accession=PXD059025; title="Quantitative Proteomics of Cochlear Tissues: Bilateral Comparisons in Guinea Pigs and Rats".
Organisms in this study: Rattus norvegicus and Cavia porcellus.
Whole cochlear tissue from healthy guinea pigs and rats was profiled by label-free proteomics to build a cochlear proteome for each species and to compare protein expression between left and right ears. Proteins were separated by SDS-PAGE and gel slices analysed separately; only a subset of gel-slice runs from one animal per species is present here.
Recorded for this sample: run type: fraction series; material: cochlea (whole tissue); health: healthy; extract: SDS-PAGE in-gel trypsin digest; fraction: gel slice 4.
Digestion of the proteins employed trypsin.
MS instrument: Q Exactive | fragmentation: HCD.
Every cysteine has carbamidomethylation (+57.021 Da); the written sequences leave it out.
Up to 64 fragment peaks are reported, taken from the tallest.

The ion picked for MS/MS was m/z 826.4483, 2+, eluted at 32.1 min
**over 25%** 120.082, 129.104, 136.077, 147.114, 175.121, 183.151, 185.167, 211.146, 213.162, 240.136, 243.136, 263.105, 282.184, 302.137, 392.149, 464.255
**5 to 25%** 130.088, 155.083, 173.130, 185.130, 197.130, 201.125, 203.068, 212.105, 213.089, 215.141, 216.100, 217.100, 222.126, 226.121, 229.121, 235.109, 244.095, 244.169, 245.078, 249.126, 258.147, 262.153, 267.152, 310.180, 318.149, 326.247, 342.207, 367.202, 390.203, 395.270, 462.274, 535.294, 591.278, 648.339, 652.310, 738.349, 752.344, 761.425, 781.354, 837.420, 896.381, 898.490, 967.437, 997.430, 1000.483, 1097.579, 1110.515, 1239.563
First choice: EKPLALYVFSNNEK
Reliability: 0.99
Elemental formula: C76H118N18O23
Monoisotopic mass: 1650.8617 Da
Error: +12.3 ppm
Intensity explained: 33%
Bonds covered: 7 of 13
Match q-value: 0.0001
From protein: Aldehyde dehydrogenase, dimeric NADP-preferring (Aldh3a1, P11883)
Location: 359-372
Protein's organism: Rattus norvegicus
Neutral mass: 1650.882 Da
Assignments: 120.08: F immonium; 129.10: y1-H2O; 130.09: y1-NH3; 136.08: Y immonium; 147.11: y1; 240.14: b2-H2O; 258.15: b2; 282.18: internal PLA; 390.20: y3; 395.27: internal PLAL; 591.28: y5; 738.35: y6; 837.42: y7; 1000.48: y8
Another precursor seems to contribute: FDEFFSQGCAPGYK [z=2] - 263.11: b2; 310.18: y2; 367.20: y3; 392.15: b3; 464.26: y4; 535.29: y5; 752.34: y7; 967.44: y9